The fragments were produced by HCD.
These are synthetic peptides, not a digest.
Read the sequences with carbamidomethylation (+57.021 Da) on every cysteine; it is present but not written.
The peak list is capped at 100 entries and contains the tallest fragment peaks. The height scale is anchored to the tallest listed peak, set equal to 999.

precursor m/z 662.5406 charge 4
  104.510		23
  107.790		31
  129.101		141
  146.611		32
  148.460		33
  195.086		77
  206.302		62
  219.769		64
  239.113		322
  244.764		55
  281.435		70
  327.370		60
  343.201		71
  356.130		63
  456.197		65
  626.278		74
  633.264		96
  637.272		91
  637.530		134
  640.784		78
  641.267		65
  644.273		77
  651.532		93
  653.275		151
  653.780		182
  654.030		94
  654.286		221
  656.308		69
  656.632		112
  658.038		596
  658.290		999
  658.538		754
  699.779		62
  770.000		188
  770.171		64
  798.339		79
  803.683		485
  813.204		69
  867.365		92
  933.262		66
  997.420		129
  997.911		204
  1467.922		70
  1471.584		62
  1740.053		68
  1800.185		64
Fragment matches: 867.365: y14++, 997.420: y16++ +PY, 770.000: y19+++ +GEK, 803.683: y20+++ +T, 239.113: b2+ +TH, 658.038: p-H2O++++, 658.290: p-NH3++++, 658.538: p-NH3++++ iso1
Peptide call: THTGEKPYACDHCEEAFSHKSR
Confidence: 60%
Alternatives: none